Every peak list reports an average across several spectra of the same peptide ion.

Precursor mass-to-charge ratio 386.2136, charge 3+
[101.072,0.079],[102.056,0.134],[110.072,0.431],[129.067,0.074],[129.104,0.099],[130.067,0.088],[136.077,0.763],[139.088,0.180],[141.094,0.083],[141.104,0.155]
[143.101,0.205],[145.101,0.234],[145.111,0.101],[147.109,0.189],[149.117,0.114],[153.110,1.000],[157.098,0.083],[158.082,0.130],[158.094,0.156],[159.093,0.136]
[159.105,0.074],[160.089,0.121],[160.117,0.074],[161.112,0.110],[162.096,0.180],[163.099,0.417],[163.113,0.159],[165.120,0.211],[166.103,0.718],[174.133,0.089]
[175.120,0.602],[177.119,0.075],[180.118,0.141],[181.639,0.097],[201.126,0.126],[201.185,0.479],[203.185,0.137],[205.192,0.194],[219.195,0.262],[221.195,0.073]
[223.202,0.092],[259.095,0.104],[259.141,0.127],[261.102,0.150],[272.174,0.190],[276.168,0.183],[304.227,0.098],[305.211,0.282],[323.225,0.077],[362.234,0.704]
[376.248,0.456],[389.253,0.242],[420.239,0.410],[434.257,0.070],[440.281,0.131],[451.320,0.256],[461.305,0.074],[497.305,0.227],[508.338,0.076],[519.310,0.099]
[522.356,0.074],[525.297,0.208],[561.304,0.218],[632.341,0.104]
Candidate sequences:
1) [iTRAQ8plex]-GYAGDITR | confident, 99%
Modifications: an iTRAQ 8-plex tag on the N-terminus; Calculated monoisotopic mass: 1155.6191 Da; From protein: Xaa-Pro aminopeptidase (pepP, P15034); Species: Escherichia coli; Order not fixed by the main ion series: G4-D5
Identified fragments: Y immonium 136.077; y1-NH3 158.094; y1 175.120; y2-NH3 259.141; y2 276.168; cleaved tag 305.211; b1 362.234; y3 389.253; a2 497.305; b2 525.297; y5 561.304; y6 632.341

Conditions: The sample originates from Escherichia coli. Fragmentation by HCD.